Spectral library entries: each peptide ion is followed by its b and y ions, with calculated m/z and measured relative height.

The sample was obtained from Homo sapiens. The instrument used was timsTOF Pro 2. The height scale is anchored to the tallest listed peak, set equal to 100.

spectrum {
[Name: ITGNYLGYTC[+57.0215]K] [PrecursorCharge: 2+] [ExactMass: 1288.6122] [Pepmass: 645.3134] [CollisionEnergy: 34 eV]
> peak 1176.535 11 (y10)
> peak 1075.488 11 (y9)
> peak 1018.466 11 (y8)
> peak 904.423 13 (y7)
> peak 741.360 100 (y6)
> peak 628.276 100 (y5)
> peak 571.254 61 (y4)
> peak 549.267 26 (b5)
> peak 408.191 38 (y3)
> peak 386.203 67 (b4)
> peak 307.143 16 (y2)
}

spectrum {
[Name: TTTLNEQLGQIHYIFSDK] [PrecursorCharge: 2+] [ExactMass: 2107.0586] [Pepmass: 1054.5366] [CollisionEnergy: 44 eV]
> peak 1691.839 20 (y14)
> peak 1612.833 24 (b14)
> peak 1448.753 100 (y12)
> peak 1336.686 56 (b12)
> peak 1207.611 64 (y10)
> peak 1150.589 20 (y9)
> peak 1086.543 26 (b10)
> peak 909.446 60 (y7)
> peak 788.378 50 (b7)
> peak 772.388 48 (y6)
> peak 660.320 88 (b6)
> peak 496.240 84 (y4)
> peak 417.234 24 (b4)
> peak 349.172 42 (y3)
}

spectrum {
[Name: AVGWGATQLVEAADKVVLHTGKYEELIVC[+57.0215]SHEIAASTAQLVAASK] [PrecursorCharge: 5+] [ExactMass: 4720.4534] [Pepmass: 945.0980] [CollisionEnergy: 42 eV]
> peak 1613.334 32 (b30^2)
> peak 1596.838 56 (b16)
> peak 1457.242 26 (y27^2)
> peak 1388.713 27 (y26^2)
> peak 1383.727 41 (b26^2)
> peak 1338.189 46 (y25^2)
> peak 1245.631 54 (y23^2)
> peak 1230.705 34 (y13)
> peak 1164.099 74 (y22^2)
> peak 1117.621 70 (y12)
> peak 1099.578 43 (y21^2)
> peak 1046.584 39 (y11)
> peak 975.547 49 (y10)
> peak 921.973 12 (y18^2)
> peak 888.515 12 (y9)
> peak 787.467 27 (y8)
> peak 588.372 59 (y6)
> peak 475.287 66 (y5)
> peak 471.235 80 (b5)
> peak 414.214 36 (b4)
> peak 376.219 12 (y4)
> peak 305.182 56 (y3)
> peak 228.134 35 (b3)
> peak 171.113 100 (b2)
}

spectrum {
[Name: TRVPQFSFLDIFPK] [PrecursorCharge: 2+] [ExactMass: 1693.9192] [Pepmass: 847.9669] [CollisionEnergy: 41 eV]
> peak 1451.768 13 (b12)
> peak 1338.709 47 (y11)
> peak 1304.700 11 (b11)
> peak 1241.656 34 (y10)
> peak 1191.616 100 (b10)
> peak 1076.589 30 (b9)
> peak 966.529 11 (y8)
> peak 963.505 24 (b8)
> peak 816.436 13 (b7)
> peak 732.429 24 (y6)
> peak 729.404 15 (b6)
> peak 619.345 11 (y5)
> peak 582.336 13 (b5)
> peak 504.318 37 (y4)
> peak 391.234 11 (y3)
> peak 244.166 66 (y2)
}

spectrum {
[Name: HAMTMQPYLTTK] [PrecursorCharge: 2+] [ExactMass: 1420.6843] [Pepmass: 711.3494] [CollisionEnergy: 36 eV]
> peak 1284.633 15 (y11)
> peak 1213.596 100 (y10)
> peak 1082.555 16 (y9)
> peak 981.507 15 (y8)
> peak 960.407 35 (b8)
> peak 722.408 15 (y6)
> peak 700.291 38 (b6)
> peak 462.292 93 (y4)
> peak 349.208 85 (y3)
> peak 340.144 40 (b3)
> peak 248.160 43 (y2)
}

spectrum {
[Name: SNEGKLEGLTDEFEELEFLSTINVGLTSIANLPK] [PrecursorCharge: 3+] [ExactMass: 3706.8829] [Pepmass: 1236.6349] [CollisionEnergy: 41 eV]
> peak 1527.874 93 (y15)
> peak 1440.842 26 (y14)
> peak 1433.206 23 (b26^2)
> peak 1420.659 77 (b13)
> peak 1376.664 86 (b25^2)
> peak 1348.153 84 (b24^2)
> peak 1339.794 26 (y13)
> peak 1298.619 93 (b23^2)
> peak 1241.597 56 (b22^2)
> peak 1226.710 28 (y12)
> peak 1134.531 26 (b20^2)
> peak 1112.667 86 (y11)
> peak 1091.015 65 (b19^2)
> peak 1015.580 28 (y19^2)
> peak 1013.599 74 (y10)
> peak 960.939 56 (b17^2)
> peak 956.578 23 (y9)
> peak 896.418 100 (b16^2)
> peak 843.493 47 (y8)
> peak 820.983 26 (y16^2)
> peak 758.368 53 (b7)
> peak 655.414 53 (y6)
> peak 542.330 60 (y5)
> peak 471.293 23 (y4)
> peak 357.250 72 (y3)
> peak 244.166 72 (y2)
}

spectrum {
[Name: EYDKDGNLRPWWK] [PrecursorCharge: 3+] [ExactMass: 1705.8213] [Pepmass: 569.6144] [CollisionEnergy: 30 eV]
> peak 1171.601 15 (y9)
> peak 1056.574 24 (y8)
> peak 822.326 25 (b7)
> peak 789.397 32 (y12^2)
> peak 780.865 27 (b12^2)
> peak 772.425 16 (y5)
> peak 707.865 34 (y11^2)
> peak 687.826 32 (b11^2)
> peak 651.262 28 (b5)
> peak 650.352 41 (y10^2)
> peak 616.324 15 (y4)
> peak 586.304 36 (y9^2)
> peak 546.259 28 (b9^2)
> peak 528.791 100 (y8^2)
> peak 333.192 16 (y2)
> peak 293.113 17 (b2)
}